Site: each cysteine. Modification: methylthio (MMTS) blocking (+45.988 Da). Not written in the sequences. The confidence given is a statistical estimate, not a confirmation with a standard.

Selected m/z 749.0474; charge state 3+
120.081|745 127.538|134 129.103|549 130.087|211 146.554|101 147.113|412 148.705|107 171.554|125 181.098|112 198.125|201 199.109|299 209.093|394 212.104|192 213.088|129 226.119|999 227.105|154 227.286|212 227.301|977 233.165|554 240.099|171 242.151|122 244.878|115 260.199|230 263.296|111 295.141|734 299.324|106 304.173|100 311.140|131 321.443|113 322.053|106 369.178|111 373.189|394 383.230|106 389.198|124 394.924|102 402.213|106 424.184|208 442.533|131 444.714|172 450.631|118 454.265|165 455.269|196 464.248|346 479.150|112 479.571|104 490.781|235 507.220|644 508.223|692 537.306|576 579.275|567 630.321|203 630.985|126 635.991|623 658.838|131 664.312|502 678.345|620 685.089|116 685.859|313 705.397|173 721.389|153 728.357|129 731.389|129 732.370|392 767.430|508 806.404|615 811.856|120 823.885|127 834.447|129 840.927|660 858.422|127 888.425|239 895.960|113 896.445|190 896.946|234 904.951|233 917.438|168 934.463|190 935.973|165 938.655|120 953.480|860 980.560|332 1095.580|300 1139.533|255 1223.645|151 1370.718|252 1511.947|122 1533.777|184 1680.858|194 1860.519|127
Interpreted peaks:
  120.081 immonium F
  129.103 y1-H2O
  130.087 y1-NH3
  147.113 y1
  199.109 a2
  209.093 b2-H2O
  227.105 b2
  260.199 y2
  373.189 int(PQF)
  490.781 y9++
  635.991 y16+++
  685.859 y12++
  767.430 y7
  840.927 y14++
  895.960 y15-H2O++
  896.445 y15-NH3++
  896.946 y15-NH3++ isotope
  904.951 y15++
  953.480 y16++
  980.560 y9
  1095.580 y10
  1223.645 y11
  1370.718 y12
  1533.777 y13
  1680.858 y14
Match: EPIPQFYFQN[+0.9840]GRPPPSEIK [firm]
Mods: deamidation on N10
Calculated mass: 2244.1215 Da
Mass error: -0.5 ppm
Measured neutral mass: 2244.120 Da

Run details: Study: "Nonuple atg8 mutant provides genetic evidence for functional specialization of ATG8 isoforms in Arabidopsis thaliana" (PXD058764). Taxon: Arabidopsis thaliana. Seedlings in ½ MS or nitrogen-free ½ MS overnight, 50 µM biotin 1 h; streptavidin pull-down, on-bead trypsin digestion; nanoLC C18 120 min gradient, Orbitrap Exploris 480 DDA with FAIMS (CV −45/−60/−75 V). Recorded for this sample: strain: Col-0; material: seedlings, 7-day-old; extract: streptavidin pull-down of biotinylated proteins, on-bead trypsin digest. Proteins were subjected to digestion with trypsin. The fragmentation method was HCD, and the measurements were made on Orbitrap Exploris 480.